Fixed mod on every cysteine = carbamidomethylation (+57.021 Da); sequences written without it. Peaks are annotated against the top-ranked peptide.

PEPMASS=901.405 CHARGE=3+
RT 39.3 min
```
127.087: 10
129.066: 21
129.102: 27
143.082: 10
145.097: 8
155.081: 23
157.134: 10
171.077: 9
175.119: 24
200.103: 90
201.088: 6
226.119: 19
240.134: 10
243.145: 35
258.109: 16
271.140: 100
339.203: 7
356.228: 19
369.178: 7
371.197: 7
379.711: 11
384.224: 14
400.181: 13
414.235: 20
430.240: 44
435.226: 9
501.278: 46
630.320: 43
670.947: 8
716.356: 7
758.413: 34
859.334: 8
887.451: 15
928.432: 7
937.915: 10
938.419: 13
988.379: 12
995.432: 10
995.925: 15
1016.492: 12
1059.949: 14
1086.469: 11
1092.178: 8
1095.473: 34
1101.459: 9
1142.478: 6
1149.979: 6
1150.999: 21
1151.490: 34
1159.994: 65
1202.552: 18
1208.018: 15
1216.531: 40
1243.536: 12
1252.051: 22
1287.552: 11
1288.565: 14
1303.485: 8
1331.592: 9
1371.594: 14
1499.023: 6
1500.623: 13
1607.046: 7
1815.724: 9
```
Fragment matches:
b2	129.066
internal-AA	143.082
y1	175.119
b3	200.103
internal-EA	201.088
a4	243.145
b4	271.140
a5	356.228
y7-NH3 2+	371.197
y7 2+	379.711
b5	384.224
y4	430.240
y8-H2O 2+	435.226
y5	501.278
y6	630.320
y7	758.413
y8	887.451
y16 2+	937.915
y16 2+ isotope	938.419
y17 2+	995.432
y17 2+ isotope	995.925
y9	1016.492
y18 2+	1059.949
y19-H2O 2+	1086.469
y19 2+	1095.473
b20 2+	1101.459
y20-H2O 2+	1150.999
y20-NH3 2+	1151.490
y20 2+	1159.994
y11	1202.552
y21-NH3 2+	1208.018
y21 2+	1216.531
y22-NH3 2+	1243.536
y22 2+	1252.051
y23 2+	1287.552
y12	1331.592
b13	1371.594
b14	1500.623
b17	1815.724
Best match: GAAAIEAEDREEEEGEEEKEAPTGR - very strong
Modifications: none
Elemental formula: C108H172N32O49
Matched intensity: 77%
Residues whose order the peaks leave open: G1-A2, R10-E13, G15-E16, P22-G24

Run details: Sampled organism(s): Homo sapiens. Sample details: clinical group: histologically normal; time: adult; material: gallbladder; extract: basic reversed-phase peptide fractionation; method: basic reversed-phase fractionation, LTQ Orbitrap Elite; fraction: 08. Protein digestion was performed with trypsin. How were the ions fragmented? By HCD.